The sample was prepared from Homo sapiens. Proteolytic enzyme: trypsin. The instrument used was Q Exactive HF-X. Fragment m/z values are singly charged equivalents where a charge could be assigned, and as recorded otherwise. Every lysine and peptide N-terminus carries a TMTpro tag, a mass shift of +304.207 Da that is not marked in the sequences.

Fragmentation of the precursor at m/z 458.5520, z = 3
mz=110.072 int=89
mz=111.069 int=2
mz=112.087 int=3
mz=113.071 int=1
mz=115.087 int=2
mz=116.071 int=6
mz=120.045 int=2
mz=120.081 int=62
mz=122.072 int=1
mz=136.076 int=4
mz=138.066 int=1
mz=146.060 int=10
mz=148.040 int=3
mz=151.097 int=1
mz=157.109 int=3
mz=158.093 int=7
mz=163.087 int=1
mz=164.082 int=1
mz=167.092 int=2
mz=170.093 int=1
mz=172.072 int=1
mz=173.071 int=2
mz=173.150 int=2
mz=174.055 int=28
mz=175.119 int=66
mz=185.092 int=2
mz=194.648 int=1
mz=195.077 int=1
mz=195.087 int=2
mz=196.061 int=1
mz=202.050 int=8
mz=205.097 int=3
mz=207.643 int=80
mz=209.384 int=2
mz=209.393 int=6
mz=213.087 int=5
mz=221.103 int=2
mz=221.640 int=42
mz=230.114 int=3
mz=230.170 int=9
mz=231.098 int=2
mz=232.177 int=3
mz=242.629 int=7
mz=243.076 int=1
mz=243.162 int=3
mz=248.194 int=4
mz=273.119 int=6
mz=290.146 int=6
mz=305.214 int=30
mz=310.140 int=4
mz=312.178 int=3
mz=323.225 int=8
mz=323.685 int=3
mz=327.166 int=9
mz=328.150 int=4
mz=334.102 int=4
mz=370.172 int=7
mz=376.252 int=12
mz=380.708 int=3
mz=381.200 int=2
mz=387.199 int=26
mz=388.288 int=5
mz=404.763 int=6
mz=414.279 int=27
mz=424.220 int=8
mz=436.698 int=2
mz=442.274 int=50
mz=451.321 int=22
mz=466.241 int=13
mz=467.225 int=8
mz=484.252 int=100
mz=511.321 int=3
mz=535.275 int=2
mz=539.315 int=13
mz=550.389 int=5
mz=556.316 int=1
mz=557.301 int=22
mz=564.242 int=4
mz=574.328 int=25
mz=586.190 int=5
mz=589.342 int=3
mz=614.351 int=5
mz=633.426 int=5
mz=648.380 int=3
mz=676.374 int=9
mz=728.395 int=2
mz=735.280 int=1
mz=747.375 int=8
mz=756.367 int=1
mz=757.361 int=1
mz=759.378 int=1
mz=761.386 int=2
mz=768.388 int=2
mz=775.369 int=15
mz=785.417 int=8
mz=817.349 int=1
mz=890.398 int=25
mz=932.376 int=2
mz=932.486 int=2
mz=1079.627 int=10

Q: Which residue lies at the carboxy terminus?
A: It is arginine (R).

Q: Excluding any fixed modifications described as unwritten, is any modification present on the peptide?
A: Yes. Modification entry: dioxidation on W3.

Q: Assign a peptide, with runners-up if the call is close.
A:
- HDW[Dioxidation]DPPDR, probability 0.90

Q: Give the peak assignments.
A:
175.119 y1
290.146 y2
387.199 y3
484.252 y4
242.629 y4(2+)
817.349 y6
932.376 y7
442.274 b1
221.640 b1(2+)
557.301 b2
775.369 b3
890.398 b4
157.109 y1-H2O
158.093 y1-NH3
273.119 y2-NH3
370.172 y3-NH3
466.241 y4-H2O
467.225 y4-NH3
757.361 b3-H2O
436.698 b4-H2O(2+)
414.279 a1
747.375 a3
185.092 internal DP-CO
213.087 internal DP
310.140 internal DPP
334.102 internal DW[Dioxidation]
110.072 Imm-H
112.087 Imm-R-NH3
305.214 cleaved tag

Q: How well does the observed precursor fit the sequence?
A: The error is +0.7 ppm, given a calculated m/z of 458.5517.

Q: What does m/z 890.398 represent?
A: That peak, m/z 890.398, is b4: the first 4 residues (HDWD), charge 1+.